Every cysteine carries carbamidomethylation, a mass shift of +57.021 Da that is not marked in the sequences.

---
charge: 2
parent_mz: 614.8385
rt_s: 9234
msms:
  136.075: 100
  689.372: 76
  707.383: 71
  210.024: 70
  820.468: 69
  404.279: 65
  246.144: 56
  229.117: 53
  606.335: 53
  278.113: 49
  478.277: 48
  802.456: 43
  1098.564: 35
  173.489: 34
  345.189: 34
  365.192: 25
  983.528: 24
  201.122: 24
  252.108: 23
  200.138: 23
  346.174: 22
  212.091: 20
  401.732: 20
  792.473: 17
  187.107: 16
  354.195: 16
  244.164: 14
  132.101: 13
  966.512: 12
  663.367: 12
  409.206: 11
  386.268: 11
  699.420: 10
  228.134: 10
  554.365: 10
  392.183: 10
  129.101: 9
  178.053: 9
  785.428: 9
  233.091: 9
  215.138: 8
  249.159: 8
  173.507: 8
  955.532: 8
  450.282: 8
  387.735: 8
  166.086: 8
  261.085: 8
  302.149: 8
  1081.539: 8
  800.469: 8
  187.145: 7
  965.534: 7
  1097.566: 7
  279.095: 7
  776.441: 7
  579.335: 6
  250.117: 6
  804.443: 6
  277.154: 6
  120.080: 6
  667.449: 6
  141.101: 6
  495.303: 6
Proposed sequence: HNLLQTLYNI
Probability: 0.99
Alternative assignments: nothing close
Precursor error: +1.0 ppm | Intensity explained: 64% | Bonds covered: 8 of 9 | Source protein: Ran GTPase-activating protein 1 (Rangap1, P46061) | Protein's organism: Mus musculus
Marked peaks: 136.075 is imm(Y), 689.372 is b6-H2O, 707.383 is b6, 820.468 is b7, 246.144 is y2, 229.117 is y2-NH3, 606.335 is b5, 278.113 is internal YN, 478.277 is b4, 802.456 is b7-H2O, 345.189 is b6-H2O²⁺, 365.192 is b3, 983.528 is b8, 252.108 is b2, 401.732 is b7-H2O²⁺, 792.473 is a7, 354.195 is b6²⁺, 132.101 is y1, 966.512 is b8-NH3, 409.206 is y3, 228.134 is y2-H2O, 392.183 is y3-NH3, 215.138 is internal TL, 249.159 is internal LY-CO, 955.532 is a8, 450.282 is a4, 187.145 is internal TL-CO, 1097.566 is b9, 250.117 is internal YN-CO, 277.154 is internal LY

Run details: Material from Mus musculus was analysed. Proteins were digested with trypsin. Measured on Orbitrap Fusion Lumos (HCD).